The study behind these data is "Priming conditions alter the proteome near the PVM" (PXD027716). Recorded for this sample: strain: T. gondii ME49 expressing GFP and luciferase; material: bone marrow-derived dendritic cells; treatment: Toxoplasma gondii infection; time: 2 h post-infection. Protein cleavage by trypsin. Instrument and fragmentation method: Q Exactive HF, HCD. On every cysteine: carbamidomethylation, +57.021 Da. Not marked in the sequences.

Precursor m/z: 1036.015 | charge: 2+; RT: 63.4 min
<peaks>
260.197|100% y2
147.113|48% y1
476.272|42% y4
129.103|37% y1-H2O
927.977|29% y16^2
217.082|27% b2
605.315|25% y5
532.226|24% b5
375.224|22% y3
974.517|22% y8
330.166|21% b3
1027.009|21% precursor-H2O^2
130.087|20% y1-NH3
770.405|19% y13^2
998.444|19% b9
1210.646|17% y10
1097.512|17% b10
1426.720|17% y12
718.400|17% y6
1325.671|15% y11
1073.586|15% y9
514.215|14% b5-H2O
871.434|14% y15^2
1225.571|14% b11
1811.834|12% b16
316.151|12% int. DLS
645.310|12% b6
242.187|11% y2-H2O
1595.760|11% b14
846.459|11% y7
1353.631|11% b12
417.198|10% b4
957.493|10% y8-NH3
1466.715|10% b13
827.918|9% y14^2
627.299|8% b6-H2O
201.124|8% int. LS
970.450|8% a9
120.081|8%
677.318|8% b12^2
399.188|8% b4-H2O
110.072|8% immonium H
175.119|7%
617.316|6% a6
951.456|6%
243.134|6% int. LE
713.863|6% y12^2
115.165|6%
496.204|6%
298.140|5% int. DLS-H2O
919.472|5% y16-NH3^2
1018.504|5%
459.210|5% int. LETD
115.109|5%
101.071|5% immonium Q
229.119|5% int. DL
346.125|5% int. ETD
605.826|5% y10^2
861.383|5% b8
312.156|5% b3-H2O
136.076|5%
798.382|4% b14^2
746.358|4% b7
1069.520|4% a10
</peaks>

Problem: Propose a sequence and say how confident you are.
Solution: TDLSDLTDHVQQLETDLK (very high, 99%)